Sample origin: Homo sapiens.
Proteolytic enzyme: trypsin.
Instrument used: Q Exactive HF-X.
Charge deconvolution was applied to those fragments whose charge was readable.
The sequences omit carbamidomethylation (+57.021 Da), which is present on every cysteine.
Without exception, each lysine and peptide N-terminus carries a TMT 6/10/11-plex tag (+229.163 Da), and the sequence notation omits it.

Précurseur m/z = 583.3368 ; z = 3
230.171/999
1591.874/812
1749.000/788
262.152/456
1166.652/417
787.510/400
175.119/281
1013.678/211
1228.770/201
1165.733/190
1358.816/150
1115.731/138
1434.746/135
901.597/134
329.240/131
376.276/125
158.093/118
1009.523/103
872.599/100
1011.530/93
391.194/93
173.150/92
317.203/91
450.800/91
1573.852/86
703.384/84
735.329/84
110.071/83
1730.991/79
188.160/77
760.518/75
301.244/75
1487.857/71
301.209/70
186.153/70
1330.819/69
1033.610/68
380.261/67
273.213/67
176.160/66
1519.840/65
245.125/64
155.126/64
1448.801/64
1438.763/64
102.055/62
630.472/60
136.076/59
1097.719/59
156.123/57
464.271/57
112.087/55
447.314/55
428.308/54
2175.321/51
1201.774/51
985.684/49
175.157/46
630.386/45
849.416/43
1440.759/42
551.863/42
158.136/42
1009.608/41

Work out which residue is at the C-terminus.
R = arginine.

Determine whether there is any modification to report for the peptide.
None.

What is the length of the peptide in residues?
11 amino acid residues.

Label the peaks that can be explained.
175.119: y1+ +R
262.152: y2+ +S
391.194: y3+ +E
735.329: y6+ +TNE
301.209: b1+ +A
787.510: b3+ +KE
450.800: b4++ +I
1013.678: b5+ +L
1228.770: b7+ +TN
158.093: y1-NH3+
245.125: y2-NH3+
273.213: a1+
630.472: a2+
985.684: a5+
102.055: E immonium
112.087: R-NH3 immonium
230.171: cleaved tag

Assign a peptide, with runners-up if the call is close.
{"AKEILTNEESR": "99%"}